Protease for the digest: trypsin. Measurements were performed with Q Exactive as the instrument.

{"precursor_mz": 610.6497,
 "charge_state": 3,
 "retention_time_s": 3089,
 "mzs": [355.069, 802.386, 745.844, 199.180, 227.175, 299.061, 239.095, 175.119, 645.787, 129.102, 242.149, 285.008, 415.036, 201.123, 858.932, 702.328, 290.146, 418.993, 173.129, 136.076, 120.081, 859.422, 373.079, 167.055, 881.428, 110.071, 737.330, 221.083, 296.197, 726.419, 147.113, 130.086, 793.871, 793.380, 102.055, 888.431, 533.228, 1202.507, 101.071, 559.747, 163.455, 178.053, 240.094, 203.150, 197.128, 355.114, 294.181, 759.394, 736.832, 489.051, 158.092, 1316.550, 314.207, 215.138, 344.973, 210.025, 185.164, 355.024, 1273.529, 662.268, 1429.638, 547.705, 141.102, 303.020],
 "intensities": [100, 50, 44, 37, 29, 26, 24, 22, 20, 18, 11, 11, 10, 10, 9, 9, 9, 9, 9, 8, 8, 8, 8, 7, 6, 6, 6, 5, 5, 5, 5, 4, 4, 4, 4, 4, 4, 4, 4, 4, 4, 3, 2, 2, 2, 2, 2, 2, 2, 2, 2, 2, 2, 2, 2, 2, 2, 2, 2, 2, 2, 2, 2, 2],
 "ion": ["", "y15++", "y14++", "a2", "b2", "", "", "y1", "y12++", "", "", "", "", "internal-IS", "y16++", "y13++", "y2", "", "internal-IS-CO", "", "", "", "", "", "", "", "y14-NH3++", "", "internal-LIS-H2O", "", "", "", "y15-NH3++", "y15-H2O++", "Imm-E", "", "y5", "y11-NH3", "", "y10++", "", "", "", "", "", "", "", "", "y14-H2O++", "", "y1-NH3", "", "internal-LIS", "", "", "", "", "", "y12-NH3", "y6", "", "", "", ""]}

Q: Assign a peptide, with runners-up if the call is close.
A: ILISLATGNREEGGEDR
Confidence: 99%

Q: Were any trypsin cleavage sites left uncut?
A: 1 in total, after R10.